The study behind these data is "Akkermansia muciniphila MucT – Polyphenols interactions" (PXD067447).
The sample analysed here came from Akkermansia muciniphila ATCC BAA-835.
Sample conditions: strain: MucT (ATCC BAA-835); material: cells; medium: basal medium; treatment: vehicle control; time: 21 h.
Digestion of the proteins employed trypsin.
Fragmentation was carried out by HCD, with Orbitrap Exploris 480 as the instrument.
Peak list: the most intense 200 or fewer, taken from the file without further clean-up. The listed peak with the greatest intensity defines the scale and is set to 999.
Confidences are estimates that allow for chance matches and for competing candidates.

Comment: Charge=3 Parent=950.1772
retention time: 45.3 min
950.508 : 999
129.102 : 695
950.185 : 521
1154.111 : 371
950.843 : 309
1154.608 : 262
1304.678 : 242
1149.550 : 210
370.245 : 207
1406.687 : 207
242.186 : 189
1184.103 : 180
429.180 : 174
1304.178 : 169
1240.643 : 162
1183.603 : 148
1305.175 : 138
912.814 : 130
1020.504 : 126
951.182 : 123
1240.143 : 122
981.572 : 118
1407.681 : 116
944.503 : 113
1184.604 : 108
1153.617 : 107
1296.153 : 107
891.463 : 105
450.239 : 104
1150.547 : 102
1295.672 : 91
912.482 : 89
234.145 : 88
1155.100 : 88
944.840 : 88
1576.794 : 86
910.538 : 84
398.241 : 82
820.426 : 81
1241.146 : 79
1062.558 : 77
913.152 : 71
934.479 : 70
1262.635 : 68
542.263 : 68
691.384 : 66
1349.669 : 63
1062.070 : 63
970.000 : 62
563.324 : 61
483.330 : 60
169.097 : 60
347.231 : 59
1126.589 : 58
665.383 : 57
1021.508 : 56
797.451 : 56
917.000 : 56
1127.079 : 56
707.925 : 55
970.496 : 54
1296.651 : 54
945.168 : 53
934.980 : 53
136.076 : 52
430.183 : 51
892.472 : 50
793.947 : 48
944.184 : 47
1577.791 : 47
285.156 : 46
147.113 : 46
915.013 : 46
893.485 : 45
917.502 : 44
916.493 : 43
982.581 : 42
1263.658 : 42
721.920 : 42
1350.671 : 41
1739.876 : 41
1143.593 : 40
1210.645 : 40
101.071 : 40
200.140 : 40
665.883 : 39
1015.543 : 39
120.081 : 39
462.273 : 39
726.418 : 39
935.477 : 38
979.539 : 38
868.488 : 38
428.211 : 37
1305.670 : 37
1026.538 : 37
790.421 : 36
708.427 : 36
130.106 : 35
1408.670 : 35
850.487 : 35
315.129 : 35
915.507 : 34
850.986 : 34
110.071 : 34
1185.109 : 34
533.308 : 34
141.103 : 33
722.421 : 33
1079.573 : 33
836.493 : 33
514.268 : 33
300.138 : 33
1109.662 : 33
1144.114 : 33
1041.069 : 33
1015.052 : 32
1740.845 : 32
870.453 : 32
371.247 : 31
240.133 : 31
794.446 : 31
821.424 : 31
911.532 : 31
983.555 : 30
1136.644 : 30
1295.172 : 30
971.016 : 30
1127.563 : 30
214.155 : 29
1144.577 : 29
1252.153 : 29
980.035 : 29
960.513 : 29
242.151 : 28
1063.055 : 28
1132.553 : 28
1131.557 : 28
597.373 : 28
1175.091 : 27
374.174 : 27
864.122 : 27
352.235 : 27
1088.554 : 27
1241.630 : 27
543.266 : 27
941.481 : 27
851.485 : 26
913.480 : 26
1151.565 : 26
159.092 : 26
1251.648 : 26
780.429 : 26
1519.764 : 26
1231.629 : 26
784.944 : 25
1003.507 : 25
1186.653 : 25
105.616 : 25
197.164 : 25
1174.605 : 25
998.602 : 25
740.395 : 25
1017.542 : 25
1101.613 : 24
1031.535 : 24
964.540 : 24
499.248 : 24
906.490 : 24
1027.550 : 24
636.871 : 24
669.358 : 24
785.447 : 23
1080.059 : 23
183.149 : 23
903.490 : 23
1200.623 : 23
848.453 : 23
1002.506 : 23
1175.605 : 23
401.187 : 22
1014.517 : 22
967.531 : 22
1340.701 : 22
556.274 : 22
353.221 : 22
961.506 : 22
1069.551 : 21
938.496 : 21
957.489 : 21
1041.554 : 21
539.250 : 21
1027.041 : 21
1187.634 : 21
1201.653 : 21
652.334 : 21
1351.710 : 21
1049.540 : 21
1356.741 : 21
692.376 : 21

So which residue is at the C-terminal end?
K, lysine.

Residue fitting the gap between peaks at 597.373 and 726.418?
For a gap of 129.045, the match is glutamate (E), with residue mass 129.043.

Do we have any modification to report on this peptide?
No, nothing to report.

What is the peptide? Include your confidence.
IKQINEALAKYGIGSIEEAEQLCLSK, confident

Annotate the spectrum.
129.102 → y1-H2O
1304.678 → y24^2 isotope
1149.550 → y10
370.245 → b3
1406.687 → y13
242.186 → b2
1184.103 → y22^2 isotope
1304.178 → y24^2
1240.643 → y23^2 isotope
1183.603 → y22^2
1305.175 → y24^2 2nd isotope
912.814 → y25^3 isotope
1020.504 → y9
1240.143 → y23^2
981.572 → b9
1407.681 → y13 isotope
944.503 → parent-NH3^3
1184.604 → y22^2 2nd isotope
891.463 → y8
450.239 → y4
1150.547 → y10 isotope
1295.672 → y24-NH3^2
912.482 → y25^3
234.145 → y2
944.840 → parent-NH3^3 isotope
1576.794 → y15
910.538 → b8
820.426 → y7
1241.146 → y23^2 2nd isotope
913.152 → y25^3 2nd isotope
934.479 → y17^2
1262.635 → y11
691.384 → y6
1349.669 → y12
1062.070 → y20^2
970.000 → y18^2
563.324 → y5
483.330 → b4
347.231 → y3
1126.589 → y21^2
665.383 → b12^2
1021.508 → y9 isotope
797.451 → b7
970.496 → y18^2 isotope
945.168 → parent-NH3^3 2nd isotope
934.980 → y17^2 isotope
136.076 → immonium Y
892.472 → y8 isotope
793.947 → b15^2
944.184 → parent-H2O^3
1577.791 → y15 isotope
147.113 → y1
915.013 → b17^2
982.581 → b9 isotope
721.920 → b13^2
1350.671 → y12 isotope
1739.876 → y16
1143.593 → b21^2
101.071 → immonium Q
200.140 → int. AK
665.883 → b12^2 isotope
462.273 → int. KYGI
726.418 → b6
935.477 → y17^2 2nd isotope
979.539 → b18^2
1305.670 → y24^2 3rd isotope
1026.538 → y19^2
130.106 → y1-H2O isotope
850.487 → b16^2
315.129 → int. NEA
915.507 → b17^2 isotope
850.986 → b16^2 isotope
1185.109 → y22^2 3rd isotope
722.421 → b13^2 isotope
1079.573 → b20^2
1109.662 → b10
1015.052 → b19^2
371.247 → b3 isotope
794.446 → b15^2 isotope
821.424 → y7 isotope
1295.172 → y24-H2O^2
971.016 → b18-NH3^2
214.155 → int. QI-CO
1252.153 → b23^2 isotope
980.035 → b18^2 isotope
242.151 → int. QI
597.373 → b5
1175.091 → y22-NH3^2
352.235 → b3-H2O
851.485 → b16^2 2nd isotope
913.480 → y25^3 3rd isotope
1251.648 → b23^2
780.429 → b7-NH3
1519.764 → y14
1231.629 → y23-NH3^2
784.944 → b15-H2O^2
1003.507 → y9-H2O isotope
1174.605 → y22-H2O^2
1017.542 → y19-H2O^2
964.540 → b9-NH3
906.490 → b17-NH3^2
1027.550 → y19^2 2nd isotope
636.871 → b11^2
785.447 → b15-H2O^2 isotope
1002.506 → y9-H2O
353.221 → b3-NH3
1027.041 → y19^2 isotope
1351.710 → b25^2